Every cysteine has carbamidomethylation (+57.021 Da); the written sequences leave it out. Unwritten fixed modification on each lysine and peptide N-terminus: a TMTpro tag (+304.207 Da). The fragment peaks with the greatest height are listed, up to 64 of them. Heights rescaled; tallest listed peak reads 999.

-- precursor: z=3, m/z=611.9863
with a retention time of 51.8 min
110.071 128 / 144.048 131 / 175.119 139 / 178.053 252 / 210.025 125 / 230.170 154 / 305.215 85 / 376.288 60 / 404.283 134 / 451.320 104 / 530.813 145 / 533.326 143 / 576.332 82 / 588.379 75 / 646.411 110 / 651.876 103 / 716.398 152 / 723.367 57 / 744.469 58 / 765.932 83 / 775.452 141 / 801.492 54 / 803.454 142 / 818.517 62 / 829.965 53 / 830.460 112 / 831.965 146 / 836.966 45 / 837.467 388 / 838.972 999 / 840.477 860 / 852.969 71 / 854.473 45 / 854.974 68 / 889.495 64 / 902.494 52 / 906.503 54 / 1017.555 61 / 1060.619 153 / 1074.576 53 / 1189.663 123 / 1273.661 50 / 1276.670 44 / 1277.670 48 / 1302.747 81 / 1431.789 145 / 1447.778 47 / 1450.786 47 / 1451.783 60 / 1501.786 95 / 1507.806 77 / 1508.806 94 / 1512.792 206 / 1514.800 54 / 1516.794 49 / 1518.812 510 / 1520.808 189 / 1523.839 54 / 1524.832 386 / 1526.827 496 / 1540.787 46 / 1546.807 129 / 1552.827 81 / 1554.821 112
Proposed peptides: {"GDVM(ox)VTCYHK": 0.90}
Precursor mass error: -2.2 ppm
Intensity explained: 6%
Backbone bonds with an ion: 4 of 9
Protein's organism: Mus musculus
Order not shown by the fragments: G1-V3, V5-Y8
Peak labels: 451.320 -> y1, 588.379 -> y2, 576.332 -> b3, 723.367 -> b4, 110.071 -> Imm-H, 305.215 -> intact tag
Another precursor seems to contribute: VELEGGQGPGKR (3+), giving 175.119 -> y1, 533.326 -> b2, 646.411 -> b3, 775.452 -> b4, 818.517 -> y5, 889.495 -> b6, 1017.555 -> b7, 1060.619 -> y8, 1074.576 -> b8, 1189.663 -> y9, 1302.747 -> y10, 1431.789 -> y11

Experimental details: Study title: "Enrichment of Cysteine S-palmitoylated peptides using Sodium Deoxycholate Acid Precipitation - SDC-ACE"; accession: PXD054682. The study's record names Acyrthosiphon pisum and Mus musculus. The sample: material: tissue membrane protein fraction (pooled TMT mix of six tissues); tmt channels: kidney, heart, brain, liver, brown adipose tissue, white adipose tissue (2 replicates each), tissue mixture; extract: SDC-ACE enriched de-palmitoylated peptides; method: TMTpro labelling, high pH RP fractionation, Orbitrap Exploris 480, HCD; fraction: high pH fraction 04. Digestion: trypsin. Fragment ions were generated by HCD.